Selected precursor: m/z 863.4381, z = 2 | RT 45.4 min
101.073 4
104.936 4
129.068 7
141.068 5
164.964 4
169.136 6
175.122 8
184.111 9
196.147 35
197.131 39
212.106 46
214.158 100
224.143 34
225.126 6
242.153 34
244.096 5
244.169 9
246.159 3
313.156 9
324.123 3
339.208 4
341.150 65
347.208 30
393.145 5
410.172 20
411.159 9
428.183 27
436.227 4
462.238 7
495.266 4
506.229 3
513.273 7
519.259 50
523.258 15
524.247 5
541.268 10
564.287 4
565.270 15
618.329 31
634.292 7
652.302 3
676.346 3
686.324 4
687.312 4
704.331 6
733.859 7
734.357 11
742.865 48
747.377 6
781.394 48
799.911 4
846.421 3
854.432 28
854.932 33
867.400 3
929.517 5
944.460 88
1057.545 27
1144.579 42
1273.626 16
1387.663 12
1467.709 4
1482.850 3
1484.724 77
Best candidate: QLPNESIYYVGDTAR
Confidence: almost certain
Modifications: none | Formula: C76H116N20O26 | Monoisotopic mass: 1724.8370 Da | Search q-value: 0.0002 | Neutral mass: 1724.862 Da | Order taken from the database: Q1-L2
Explained peaks:
a1 101.073
y1 175.122
int(PN-CO) 184.111
int(PN) 212.106
a2 214.158
b2-H2O 224.143
b2-NH3 225.126
b2 242.153
int(NE) 244.096
y2 246.159
b3 339.208
int(PNE) 341.150
y3 347.208
int(PNES) 428.183
b4-NH3 436.227
y4 462.238
y5 519.259
int(PNESI) 541.268
b5-H2O 564.287
b5-NH3 565.270
y6 618.329
b6-NH3 652.302
int(PNESIY) 704.331
y13-H2O++ 733.859
y13-NH3++ 734.357
y13++ 742.865
y7 781.394
parent-H2O++ 854.432
parent-NH3++ 854.932
y8 944.460
y9 1057.545
y10 1144.579
y11 1273.626
y12 1387.663
y13 1484.724

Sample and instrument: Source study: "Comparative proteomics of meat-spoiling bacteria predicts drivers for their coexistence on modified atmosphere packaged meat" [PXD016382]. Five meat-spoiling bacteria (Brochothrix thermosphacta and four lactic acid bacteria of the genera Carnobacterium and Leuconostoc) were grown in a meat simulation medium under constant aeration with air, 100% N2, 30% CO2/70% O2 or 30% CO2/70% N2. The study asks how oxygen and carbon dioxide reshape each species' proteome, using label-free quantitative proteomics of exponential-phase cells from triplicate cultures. Recorded for this sample: material: bacterial cells; medium: meat simulation medium; time: exponential growth phase. Digested with trypsin. Acquisition details: instrument Q Exactive HF-X, fragmentation HCD.